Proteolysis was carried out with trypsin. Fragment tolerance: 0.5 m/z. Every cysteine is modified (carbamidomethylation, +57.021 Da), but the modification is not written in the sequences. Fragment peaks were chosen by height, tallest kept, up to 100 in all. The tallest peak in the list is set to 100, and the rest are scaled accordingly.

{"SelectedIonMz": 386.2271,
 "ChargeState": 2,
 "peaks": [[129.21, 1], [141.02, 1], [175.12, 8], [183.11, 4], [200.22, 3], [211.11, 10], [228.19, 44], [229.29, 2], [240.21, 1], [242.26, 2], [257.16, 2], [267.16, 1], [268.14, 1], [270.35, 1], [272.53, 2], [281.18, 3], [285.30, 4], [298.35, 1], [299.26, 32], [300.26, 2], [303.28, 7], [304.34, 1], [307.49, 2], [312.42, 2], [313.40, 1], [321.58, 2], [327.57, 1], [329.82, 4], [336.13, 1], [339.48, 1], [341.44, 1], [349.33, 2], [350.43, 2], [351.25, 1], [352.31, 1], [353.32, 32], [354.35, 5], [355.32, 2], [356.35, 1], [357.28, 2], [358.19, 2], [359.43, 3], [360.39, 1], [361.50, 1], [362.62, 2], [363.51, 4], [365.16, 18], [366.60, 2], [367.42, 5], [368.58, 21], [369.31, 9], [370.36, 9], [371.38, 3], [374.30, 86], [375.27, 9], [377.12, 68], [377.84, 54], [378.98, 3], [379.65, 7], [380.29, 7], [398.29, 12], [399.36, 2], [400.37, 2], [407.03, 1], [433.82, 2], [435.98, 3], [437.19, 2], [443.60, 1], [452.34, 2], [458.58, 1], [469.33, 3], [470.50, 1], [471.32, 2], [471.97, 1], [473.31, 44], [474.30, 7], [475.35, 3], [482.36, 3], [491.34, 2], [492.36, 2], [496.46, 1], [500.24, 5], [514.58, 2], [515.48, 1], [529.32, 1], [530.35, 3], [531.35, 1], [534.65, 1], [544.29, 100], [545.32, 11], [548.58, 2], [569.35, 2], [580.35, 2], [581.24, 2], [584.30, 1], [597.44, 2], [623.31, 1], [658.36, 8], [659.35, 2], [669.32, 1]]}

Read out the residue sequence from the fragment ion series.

Neutral precursor mass: 770.440 Da, from m/z 386.2271 at charge 2+.

The y ions, taken from the C-terminus, build up from water plus a proton (19.018):
y1 175.12: +156.10 = R
y2 303.28: +128.16 = K/Q
y3 374.30: +71.02 = A
y4 473.31: +99.01 = V
y5 544.29: +70.98 = A
y6 658.36: +114.07 = N
Taking the last y ion from MH+ leaves 113.09 = L/I

b series read N-terminus first; origin at a proton (1.007):
b2 228.19: +227.18 = perhaps A + R, or K/Q + V, or L/I + N (order unknown)
b3 299.26: +71.07 = A
b4 398.29: +99.03 = V
b5 469.33: +71.04 = A
b6 597.44: +128.11 = K/Q
Subtract the last b ion from the whole peptide (MH+, less water): 156.00 = R

We match the spectrum to LNAVAQR, calculated mass 770.440 Da. Telling L from I or K from Q takes more than these masses.

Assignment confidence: 0.99
Peak assignments: 175.12 (y1), 303.28 (y2), 374.30 (y3), 473.31 (y4), 544.29 (y5), 658.36 (y6), 228.19 (b2), 299.26 (b3), 398.29 (b4), 469.33 (b5), 597.44 (b6), 285.30 (y2-H2O), 357.28 (y3-NH3), 211.11 (b2-NH3), 281.18 (b3-H2O), 380.29 (b4-H2O), 452.34 (b5-NH3), 580.35 (b6-NH3), 200.22 (a2), 370.36 (a4), 569.35 (a6), 377.12 (parent-H2O(2+)), 375.27 (y3 M+1), 399.36 (b4 M+1), 470.50 (b5 M+1), 474.30 (y4 M+1), 545.32 (y5 M+1), 659.35 (y6 M+1)